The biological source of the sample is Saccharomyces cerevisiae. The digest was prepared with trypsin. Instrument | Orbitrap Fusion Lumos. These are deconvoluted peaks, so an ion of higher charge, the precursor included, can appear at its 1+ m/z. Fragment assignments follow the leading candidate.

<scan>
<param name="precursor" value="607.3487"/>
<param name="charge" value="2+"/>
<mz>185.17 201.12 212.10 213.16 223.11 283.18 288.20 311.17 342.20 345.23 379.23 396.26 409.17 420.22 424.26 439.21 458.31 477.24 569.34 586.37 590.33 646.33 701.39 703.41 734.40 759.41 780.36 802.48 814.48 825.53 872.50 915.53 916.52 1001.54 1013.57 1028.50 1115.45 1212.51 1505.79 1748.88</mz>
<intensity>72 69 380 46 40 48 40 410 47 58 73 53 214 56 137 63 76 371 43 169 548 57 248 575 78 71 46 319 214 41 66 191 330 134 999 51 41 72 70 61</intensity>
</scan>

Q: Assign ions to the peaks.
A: 1013.57 (y10) | 703.41 (y7) | 590.33 (y6) | 311.17 (int(VPN)) | 212.10 (int(PN)) | 477.24 (y5) | 916.52 (y9) | 802.48 (y8) | 424.26 (int(PNVI)) | 185.17 (int(VI-CO)) | 201.12 (b2) | 420.22 (y4) | 213.16 (int(VI))

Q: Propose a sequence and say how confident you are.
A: TVPNVIIGGTSR (confidence 99%)

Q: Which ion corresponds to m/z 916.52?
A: The ion y9 gives the peak at m/z 916.52; it corresponds to the last 9 residues (NVIIGGTSR), charge 1+.

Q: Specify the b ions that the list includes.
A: b2.

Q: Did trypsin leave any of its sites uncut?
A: No missed sites.